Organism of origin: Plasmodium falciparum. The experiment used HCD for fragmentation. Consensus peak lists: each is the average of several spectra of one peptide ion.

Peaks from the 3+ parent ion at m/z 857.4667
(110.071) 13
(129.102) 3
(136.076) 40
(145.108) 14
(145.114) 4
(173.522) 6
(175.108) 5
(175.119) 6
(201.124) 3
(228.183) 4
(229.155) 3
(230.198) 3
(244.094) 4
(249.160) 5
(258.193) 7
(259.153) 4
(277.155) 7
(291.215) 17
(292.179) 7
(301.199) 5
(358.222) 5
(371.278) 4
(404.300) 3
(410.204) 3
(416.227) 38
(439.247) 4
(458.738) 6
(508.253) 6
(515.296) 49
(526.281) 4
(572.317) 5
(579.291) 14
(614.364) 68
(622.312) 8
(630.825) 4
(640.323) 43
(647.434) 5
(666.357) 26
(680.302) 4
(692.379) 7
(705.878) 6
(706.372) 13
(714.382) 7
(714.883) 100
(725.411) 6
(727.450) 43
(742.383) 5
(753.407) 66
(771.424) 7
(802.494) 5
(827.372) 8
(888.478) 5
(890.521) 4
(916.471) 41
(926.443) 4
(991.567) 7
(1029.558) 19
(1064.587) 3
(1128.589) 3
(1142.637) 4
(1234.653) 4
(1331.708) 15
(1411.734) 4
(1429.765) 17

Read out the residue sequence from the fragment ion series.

For precursor m/z 857.4667 and charge 3+: neutral mass 2569.378 Da.

Series: y; read from: C-terminus; start: water plus a proton (19.018):
y1 175.119: +156.101 = R
y? 647.434: +472.315 = residues not identified by this step
y? 890.521: +243.087 = a gap consistent with D + Q, or E + N, or G + W
y? 991.567: +101.046 = T
y? 1234.653: +243.086 = a gap consistent with D + Q, or E + N, or G + W
y? 1331.708: +97.055 = P
From the last y ion to the whole peptide (MH+): 1238.68 = residues not identified by this step

b-ion series, N-terminus onward, starting at 1.007 (a proton):
b1 292.179: +291.172 = F with the terminal +144.10
b2 439.247: +147.068 = F
b3 526.281: +87.034 = S
b4 640.323: +114.042 = N
b5 753.407: +113.084 = L/I
b6 916.471: +163.064 = Y
b7 1029.558: +113.087 = L/I
b8 1142.637: +113.079 = L/I

Across the two ladders, b 1142.637 to the complement of y 1331.708: 97.05 = P

These singly charged ions give only part of the sequence: [iTRAQ4plex]-FFSNLYLLPP(243.086 Da)T(243.087 Da)(472.315 Da)R. Read L as L or I.

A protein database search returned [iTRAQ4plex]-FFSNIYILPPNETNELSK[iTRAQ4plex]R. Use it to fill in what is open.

Gap 243.086 -> NE (243.086)
Gap 243.087 -> NE (243.086)
Gap 472.315 -> LSK[iTRAQ4plex] (472.313)
Total: 2569.378 Da calculated, 2569.378 Da from the precursor.

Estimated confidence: 99%
Identified fragments: 136.076 [Y immonium]; 145.108 [intact tag]; 175.119 [y1]; 201.124 [internal LS]; 244.094 [internal NE]; 249.160 [internal IY-28]; 277.155 [internal IY]; 292.179 [b1]; 439.247 [b2]; 526.281 [b3]; 622.312 [b4-18]; 640.323 [b4]; 647.434 [y4]; 666.357 [y10^2+]; 705.878 [y11-18^2+]; 706.372 [y11-17^2+]; 714.883 [y11^2+]; 725.411 [a5]; 753.407 [b5]; 771.424 [y12^2+]; 888.478 [a6]; 890.521 [y6]; 916.471 [b6]; 991.567 [y7]; 1029.558 [b7]; 1142.637 [b8]; 1234.653 [y9]; 1331.708 [y10]; 1411.734 [y11-17]